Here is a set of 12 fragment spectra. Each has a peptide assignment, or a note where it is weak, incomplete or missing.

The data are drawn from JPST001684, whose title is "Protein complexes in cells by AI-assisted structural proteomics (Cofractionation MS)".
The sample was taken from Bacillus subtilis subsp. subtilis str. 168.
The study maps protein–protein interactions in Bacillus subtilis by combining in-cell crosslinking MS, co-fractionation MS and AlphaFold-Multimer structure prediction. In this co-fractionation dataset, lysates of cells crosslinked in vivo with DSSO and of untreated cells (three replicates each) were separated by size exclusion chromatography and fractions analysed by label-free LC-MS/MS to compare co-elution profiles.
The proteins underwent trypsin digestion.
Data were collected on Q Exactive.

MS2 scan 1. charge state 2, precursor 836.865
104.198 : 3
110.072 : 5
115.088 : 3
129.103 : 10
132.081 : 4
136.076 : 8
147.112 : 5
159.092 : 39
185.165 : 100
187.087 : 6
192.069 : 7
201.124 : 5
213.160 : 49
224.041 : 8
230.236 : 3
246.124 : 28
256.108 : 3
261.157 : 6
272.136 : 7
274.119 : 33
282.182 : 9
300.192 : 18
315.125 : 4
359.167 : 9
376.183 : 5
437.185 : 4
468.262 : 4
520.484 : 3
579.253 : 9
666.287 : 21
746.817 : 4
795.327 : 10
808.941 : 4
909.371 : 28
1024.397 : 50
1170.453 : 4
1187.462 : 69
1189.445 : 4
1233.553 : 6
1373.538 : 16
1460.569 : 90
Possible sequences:
1) VISWYDNESGYSN(-nh3)R, fair
Annotation: immonium Y = 136.076; immonium W = 159.092; a2 = 185.165; internal IS = 201.124; b2 = 213.160; internal SW-CO = 246.124; internal SW-H2O = 256.108; y2 = 272.136; internal SW = 274.119; b3-H2O = 282.182; b3 = 300.192; y3 = 359.167; internal SWY = 437.185; b4-H2O = 468.262; y5 = 579.253; y6 = 666.287; y7 = 795.327; y8 = 909.371; y9 = 1024.397; y10 = 1187.462; y11 = 1373.538; y12 = 1460.569

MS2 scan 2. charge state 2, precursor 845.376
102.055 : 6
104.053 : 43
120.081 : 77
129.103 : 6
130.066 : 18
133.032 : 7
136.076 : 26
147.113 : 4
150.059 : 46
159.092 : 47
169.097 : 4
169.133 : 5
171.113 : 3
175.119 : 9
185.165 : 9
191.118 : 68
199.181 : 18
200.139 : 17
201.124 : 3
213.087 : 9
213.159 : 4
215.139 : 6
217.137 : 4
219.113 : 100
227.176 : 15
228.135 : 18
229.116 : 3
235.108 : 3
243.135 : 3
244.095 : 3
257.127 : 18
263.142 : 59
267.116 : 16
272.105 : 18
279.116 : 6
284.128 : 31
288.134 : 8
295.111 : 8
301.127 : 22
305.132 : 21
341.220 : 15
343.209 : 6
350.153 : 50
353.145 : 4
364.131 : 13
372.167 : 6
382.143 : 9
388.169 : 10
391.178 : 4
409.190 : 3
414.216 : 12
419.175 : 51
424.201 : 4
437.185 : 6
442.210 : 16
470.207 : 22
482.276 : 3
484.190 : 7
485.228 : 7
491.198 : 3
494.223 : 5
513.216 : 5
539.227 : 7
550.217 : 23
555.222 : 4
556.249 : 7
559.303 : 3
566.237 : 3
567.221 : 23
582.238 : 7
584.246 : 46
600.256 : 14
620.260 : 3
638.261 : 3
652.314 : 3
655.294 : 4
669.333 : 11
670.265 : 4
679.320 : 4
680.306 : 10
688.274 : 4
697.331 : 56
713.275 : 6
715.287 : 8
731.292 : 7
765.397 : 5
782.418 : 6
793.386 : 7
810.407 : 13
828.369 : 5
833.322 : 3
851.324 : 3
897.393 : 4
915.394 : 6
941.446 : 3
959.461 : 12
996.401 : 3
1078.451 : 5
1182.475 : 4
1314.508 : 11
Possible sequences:
1) AFMYSMPDAWNLLM, firm
Calculated monoisotopic mass: 1688.7401 Da
Matched intensity: 62%
Order not fixed by the main ion series: A1-F2, P7-L12
Annotation: immonium M = 104.053; immonium F = 120.081; immonium Y = 136.076; y1 = 150.059; immonium W = 159.092; a2 = 191.118; internal LL-CO = 199.181; internal NL-CO = 200.139; internal PD = 213.087; b2 = 219.113; internal LL = 227.176; internal NL = 228.135; y2 = 263.142; internal MY-CO = 267.116; internal FM = 279.116; internal MY = 295.111; internal NLL = 341.220; b3 = 350.153; internal MYS-H2O = 364.131; internal AWN = 372.167; internal MYS = 382.143; internal WNL = 414.216; internal PDAW = 470.207; b4 = 513.216; b5-H2O = 582.238; internal PDAWN = 584.246; b5 = 600.256; internal PDAWNL = 697.331; b6-H2O = 713.275; b6 = 731.292; y8-H2O = 941.446; y8 = 959.461; b9-H2O = 996.401; b10-H2O = 1182.475

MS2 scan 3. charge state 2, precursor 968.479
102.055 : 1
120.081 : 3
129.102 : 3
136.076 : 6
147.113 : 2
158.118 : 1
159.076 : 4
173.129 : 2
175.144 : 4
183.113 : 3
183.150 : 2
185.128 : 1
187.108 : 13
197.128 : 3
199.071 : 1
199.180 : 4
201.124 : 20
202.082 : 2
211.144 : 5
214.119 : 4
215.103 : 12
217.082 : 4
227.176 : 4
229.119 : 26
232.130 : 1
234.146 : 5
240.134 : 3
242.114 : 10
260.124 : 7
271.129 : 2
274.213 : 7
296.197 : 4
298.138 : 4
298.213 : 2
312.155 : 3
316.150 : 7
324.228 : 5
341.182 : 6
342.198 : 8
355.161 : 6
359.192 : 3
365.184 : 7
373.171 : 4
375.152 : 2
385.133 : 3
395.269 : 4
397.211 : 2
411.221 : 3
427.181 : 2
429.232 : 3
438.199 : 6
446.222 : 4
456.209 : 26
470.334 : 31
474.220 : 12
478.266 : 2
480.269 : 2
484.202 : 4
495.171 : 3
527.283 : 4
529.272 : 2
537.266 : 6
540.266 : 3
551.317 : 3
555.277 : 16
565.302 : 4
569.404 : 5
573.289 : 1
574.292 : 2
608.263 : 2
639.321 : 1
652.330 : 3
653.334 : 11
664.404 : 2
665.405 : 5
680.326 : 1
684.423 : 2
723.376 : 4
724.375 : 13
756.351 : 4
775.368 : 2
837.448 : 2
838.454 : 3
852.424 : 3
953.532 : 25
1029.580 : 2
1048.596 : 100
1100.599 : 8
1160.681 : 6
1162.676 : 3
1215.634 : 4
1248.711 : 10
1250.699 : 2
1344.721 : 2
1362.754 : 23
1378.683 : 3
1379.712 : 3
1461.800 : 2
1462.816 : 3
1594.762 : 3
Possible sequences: none found

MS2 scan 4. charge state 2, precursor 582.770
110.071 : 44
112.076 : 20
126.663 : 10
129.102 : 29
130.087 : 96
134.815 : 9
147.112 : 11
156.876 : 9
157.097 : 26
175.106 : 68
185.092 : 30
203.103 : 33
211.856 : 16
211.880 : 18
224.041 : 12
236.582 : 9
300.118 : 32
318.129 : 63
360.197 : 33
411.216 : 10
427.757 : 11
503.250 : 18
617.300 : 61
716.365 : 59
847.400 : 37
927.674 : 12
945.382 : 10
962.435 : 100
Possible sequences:
1) TTDMVNE(me)GQR, good
Calculated monoisotopic mass: 1163.5241 Da
Matched intensity: 60%
Order not fixed by the main ion series: G8-R10
Annotation: a2 = 175.106; b2-H2O = 185.092; b2 = 203.103; b3-H2O = 300.118; b3 = 318.129; y3 = 360.197; y4 = 503.250; y5 = 617.300; y6 = 716.365; y7 = 847.400; y8 = 962.435

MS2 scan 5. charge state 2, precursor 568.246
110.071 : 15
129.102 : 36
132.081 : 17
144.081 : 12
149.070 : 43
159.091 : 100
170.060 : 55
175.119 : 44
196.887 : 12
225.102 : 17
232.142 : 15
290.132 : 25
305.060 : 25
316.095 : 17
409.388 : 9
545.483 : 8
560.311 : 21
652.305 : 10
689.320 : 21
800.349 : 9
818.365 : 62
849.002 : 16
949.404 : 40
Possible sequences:
1) WMEQEQER, firm
Calculated monoisotopic mass: 1134.4764 Da
Matched intensity: 48%
Order not fixed by the main ion series: Q4-E7
Annotation: immonium W = 159.091; y1 = 175.119; a2 = 290.132; y5 = 689.320; y6-H2O = 800.349; y6 = 818.365; y7 = 949.404

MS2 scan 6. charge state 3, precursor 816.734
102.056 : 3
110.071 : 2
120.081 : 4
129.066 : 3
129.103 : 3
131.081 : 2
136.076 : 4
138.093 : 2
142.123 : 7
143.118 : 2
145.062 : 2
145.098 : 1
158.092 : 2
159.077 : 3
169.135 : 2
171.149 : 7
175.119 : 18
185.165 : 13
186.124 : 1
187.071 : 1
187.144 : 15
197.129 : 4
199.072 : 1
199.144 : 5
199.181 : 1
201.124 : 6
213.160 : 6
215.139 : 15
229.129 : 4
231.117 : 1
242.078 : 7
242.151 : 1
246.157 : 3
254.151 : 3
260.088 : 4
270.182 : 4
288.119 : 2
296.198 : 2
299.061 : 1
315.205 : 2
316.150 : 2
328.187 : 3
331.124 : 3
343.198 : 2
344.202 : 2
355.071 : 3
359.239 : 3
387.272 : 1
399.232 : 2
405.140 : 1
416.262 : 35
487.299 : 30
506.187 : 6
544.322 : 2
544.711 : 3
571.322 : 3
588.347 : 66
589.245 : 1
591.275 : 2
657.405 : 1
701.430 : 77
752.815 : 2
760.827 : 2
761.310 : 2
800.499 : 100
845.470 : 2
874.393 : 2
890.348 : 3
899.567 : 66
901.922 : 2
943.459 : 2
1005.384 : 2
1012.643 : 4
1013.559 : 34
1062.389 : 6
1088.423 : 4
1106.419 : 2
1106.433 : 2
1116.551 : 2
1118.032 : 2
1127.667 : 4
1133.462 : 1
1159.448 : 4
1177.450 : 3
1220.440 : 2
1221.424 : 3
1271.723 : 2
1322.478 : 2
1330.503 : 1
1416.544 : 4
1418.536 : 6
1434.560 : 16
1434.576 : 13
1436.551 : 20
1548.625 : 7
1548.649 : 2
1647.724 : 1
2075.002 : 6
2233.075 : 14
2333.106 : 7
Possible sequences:
1) ITGTSNYEDTAGSDIVVITAGIAR with an aluminium ion in place of three protons (+23.958 Da); the site is not settled, good
Annotation: internal AG = 129.066; internal TG-CO = 131.081; immonium Y = 136.076; internal GS = 145.062; y1-NH3 = 158.092; internal TG = 159.077; internal VV-CO = 171.149; y1 = 175.119; internal IV-CO = 185.165; a2 = 187.144; b2-H2O = 197.129; internal VV = 199.144; internal IV = 213.160; b2 = 215.139; y2-NH3 = 229.129; internal GSD-H2O = 242.078; internal AGI = 242.151; y2 = 246.157; b3-H2O = 254.151; internal GSD = 260.088; internal DTA = 288.119; internal SDI = 316.150; internal DIV = 328.187; internal AGSD = 331.124; internal ITAG = 343.198; y3 = 359.239; y4-NH3 = 399.232; y4 = 416.262; y5 = 487.299; y6-NH3 = 571.322; y6 = 588.347; y7 = 701.430; y8 = 800.499; b8 = 890.348; y9 = 899.567; b9 = 1005.384; y10 = 1012.643; b10-H2O = 1088.423; b10 = 1106.419; y11 = 1127.667; b11-H2O = 1159.448; b11 = 1177.450; y13 = 1271.723; b14-H2O = 1418.536; b14 = 1436.551

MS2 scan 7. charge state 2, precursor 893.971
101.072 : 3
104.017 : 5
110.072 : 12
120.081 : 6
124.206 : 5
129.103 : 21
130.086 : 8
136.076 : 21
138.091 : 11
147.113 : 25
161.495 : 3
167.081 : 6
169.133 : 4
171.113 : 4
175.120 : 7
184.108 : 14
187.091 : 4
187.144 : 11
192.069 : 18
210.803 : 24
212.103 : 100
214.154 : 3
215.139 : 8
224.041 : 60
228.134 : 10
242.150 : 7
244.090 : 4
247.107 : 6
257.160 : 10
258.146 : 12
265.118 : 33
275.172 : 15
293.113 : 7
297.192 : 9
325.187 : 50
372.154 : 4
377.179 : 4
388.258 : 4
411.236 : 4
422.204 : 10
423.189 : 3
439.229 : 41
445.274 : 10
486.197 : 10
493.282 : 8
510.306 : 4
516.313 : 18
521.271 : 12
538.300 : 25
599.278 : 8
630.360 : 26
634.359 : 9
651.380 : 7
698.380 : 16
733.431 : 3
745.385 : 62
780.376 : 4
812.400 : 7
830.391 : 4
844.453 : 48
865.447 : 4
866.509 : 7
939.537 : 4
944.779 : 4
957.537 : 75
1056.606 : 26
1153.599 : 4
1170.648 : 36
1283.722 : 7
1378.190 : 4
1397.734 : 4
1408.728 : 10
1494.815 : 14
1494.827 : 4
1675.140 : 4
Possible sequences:
1) EYPNLNVLVN(deam)NAGIQK, good
Calculated monoisotopic mass: 1785.9261 Da
Matched intensity: 69%
Order not fixed by the main ion series: E1-Y2, P3-N4
Annotation: immonium Q = 101.072; y1-H2O = 129.103; y1-NH3 = 130.086; immonium Y = 136.076; y1 = 147.113; internal GI = 171.113; internal PN-CO = 184.108; internal PN = 212.103; internal IQ-CO = 214.154; internal NL = 228.134; internal IQ = 242.150; y2-H2O = 257.160; y2-NH3 = 258.146; a2 = 265.118; y2 = 275.172; b2 = 293.113; internal PNL = 325.187; b3-H2O = 372.154; y3 = 388.258; internal PNLN = 439.229; y4 = 445.274; b4-H2O = 486.197; y5 = 516.313; internal PNLNV = 538.300; b5-H2O = 599.278; y6 = 630.360; internal PNLNVL = 651.380; y7 = 745.385; b7-H2O = 812.400; y8 = 844.453; y9 = 957.537; y10 = 1056.606; y11 = 1170.648; y12 = 1283.722; y14 = 1494.827

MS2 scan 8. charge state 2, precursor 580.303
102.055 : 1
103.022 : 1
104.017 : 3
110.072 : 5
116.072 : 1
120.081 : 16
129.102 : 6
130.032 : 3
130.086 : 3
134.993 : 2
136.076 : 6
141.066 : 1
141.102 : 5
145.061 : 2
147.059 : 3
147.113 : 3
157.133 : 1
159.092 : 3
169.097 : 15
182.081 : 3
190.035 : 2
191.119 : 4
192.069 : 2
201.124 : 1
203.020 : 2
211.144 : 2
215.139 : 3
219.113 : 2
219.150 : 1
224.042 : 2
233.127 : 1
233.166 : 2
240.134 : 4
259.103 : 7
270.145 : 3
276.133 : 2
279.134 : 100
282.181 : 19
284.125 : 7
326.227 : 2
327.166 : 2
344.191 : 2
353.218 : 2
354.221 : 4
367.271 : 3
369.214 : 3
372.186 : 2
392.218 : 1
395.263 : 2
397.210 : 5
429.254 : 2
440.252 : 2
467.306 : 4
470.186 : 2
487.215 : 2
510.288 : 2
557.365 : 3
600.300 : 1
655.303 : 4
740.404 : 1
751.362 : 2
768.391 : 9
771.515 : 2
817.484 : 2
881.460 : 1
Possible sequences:
1) SGNIDPALIPY, firm
Calculated monoisotopic mass: 1158.5921 Da
Matched intensity: 62%
Order not fixed by the main ion series: S1-G2, P6-A7
Annotation: immonium Y = 136.076; internal PA-CO = 141.102; b2 = 145.061; internal PA = 169.097; y1 = 182.081; internal IP = 211.144; b3 = 259.103; y2 = 279.134; internal PAL = 282.181; internal DPA = 284.125; a4 = 344.191; b4 = 372.186; y3 = 392.218; internal PALI = 395.263; internal IDPA = 397.210; b5-NH3 = 470.186; b5 = 487.215; b7 = 655.303; b8-NH3 = 751.362; b8 = 768.391

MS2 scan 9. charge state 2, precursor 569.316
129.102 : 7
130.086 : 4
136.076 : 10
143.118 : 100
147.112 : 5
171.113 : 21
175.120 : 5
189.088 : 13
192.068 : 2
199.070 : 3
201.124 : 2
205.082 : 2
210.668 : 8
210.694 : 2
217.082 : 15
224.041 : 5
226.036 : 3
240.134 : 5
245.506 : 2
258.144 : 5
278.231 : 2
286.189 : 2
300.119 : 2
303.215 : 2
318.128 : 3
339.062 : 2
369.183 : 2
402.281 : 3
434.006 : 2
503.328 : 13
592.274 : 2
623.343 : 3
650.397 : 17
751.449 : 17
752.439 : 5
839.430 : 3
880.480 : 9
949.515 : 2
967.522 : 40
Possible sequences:
1) GISETFTVRK, firm
Calculated monoisotopic mass: 1136.6190 Da
Matched intensity: 84%
Order not fixed by the main ion series: G1-I2
Annotation: y1-H2O = 129.102; y1-NH3 = 130.086; a2 = 143.118; y1 = 147.112; b2 = 171.113; internal SE-CO = 189.088; internal SE-H2O = 199.070; internal IS = 201.124; internal SE = 217.082; b3-H2O = 240.134; b3 = 258.144; y2-NH3 = 286.189; internal SET-H2O = 300.119; y2 = 303.215; internal SET = 318.128; b4-H2O = 369.183; y3 = 402.281; y4 = 503.328; y5 = 650.397; y6 = 751.449; y7 = 880.480; y8-H2O = 949.515; y8 = 967.522

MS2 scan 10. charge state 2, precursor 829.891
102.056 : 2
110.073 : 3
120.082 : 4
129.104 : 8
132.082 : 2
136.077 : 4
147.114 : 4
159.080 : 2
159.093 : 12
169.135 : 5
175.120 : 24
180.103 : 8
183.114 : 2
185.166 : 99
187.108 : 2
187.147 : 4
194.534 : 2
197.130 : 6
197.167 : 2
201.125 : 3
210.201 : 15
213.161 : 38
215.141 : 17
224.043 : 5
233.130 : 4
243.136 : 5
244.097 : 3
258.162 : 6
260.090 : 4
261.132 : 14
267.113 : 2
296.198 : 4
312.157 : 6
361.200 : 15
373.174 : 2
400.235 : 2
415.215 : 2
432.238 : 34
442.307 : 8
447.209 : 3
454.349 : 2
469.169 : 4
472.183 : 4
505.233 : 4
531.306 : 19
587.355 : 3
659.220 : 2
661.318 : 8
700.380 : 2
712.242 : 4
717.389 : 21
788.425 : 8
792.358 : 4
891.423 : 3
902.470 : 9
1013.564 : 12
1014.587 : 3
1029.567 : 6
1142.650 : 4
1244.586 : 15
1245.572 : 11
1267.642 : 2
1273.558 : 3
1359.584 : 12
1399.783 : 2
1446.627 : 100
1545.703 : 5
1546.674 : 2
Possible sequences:
1) IVSDGN(-nh3)GMNAWVAWR, fair
Annotation: immonium W = 159.093; y1 = 175.120; a2 = 185.166; internal VS = 187.108; b2 = 213.161; internal SDG = 260.090; y2 = 361.200; y3 = 432.238; y4 = 531.306; y5 = 717.389; y6 = 788.425; y7 = 902.470; y13 = 1446.627; y14 = 1545.703

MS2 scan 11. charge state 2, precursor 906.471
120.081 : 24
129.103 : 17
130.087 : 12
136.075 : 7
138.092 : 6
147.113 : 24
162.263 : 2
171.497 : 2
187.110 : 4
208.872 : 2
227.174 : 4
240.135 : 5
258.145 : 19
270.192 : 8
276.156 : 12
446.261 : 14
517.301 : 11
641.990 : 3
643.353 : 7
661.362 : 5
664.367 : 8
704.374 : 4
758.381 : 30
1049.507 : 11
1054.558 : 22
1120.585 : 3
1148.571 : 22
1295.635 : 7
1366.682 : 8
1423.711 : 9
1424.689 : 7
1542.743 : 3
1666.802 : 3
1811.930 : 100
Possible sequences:
1) RLPFEN(deam)GYAVFAGLEK, firm
Calculated monoisotopic mass: 1810.9254 Da
Matched intensity: 89%
Order not fixed by the main ion series: R1-L2, P3-E5, G7-A9
Annotation: immonium F = 120.081; y1-H2O = 129.103; y1-NH3 = 130.087; immonium Y = 136.075; y1 = 147.113; y2-H2O = 258.145; b2 = 270.192; y2 = 276.156; y4 = 446.261; y5 = 517.301; b5 = 643.353; y6 = 664.367; b6 = 758.381; b9 = 1049.507; y10 = 1054.558; a10 = 1120.585; b10 = 1148.571; b11 = 1295.635; b12 = 1366.682; b13 = 1423.711; y14 = 1542.743; prec = 1811.930

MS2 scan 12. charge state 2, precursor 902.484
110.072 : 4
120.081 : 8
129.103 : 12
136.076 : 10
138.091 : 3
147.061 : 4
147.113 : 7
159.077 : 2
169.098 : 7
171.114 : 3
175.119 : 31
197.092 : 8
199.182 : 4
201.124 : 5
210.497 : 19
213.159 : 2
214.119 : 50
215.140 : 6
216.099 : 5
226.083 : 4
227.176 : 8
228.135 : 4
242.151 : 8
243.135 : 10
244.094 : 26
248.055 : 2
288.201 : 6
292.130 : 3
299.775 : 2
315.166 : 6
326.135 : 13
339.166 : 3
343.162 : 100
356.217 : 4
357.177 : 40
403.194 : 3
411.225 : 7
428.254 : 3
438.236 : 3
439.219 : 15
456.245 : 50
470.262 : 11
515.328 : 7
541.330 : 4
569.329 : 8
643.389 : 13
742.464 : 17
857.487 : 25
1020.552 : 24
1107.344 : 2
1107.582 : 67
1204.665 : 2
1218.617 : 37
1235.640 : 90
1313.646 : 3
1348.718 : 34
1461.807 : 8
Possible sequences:
1) VNELIQSYDVQNLIR, firm
Calculated monoisotopic mass: 1802.9527 Da
Matched intensity: 88%
Order not fixed by the main ion series: V1-N2, N12-L13
Annotation: immonium Y = 136.076; y1 = 175.119; b2-NH3 = 197.092; internal LI-CO = 199.182; b2 = 214.119; internal EL-CO = 215.140; internal QS = 216.099; internal NE-H2O = 226.083; internal LI = 227.176; internal VQ = 228.135; internal IQ = 242.151; internal EL = 243.135; internal NE = 244.094; y2 = 288.201; a3 = 315.166; b3-NH3 = 326.135; internal NEL-H2O = 339.166; b3 = 343.162; internal ELI = 356.217; internal NEL = 357.177; a4 = 428.254; b4-H2O = 438.236; b4-NH3 = 439.219; b4 = 456.245; internal NELI = 470.262; y4 = 515.328; b5 = 569.329; y5 = 643.389; y6 = 742.464; y7 = 857.487; y8 = 1020.552; y9 = 1107.582; y10-NH3 = 1218.617; y10 = 1235.640; y11 = 1348.718; y12 = 1461.807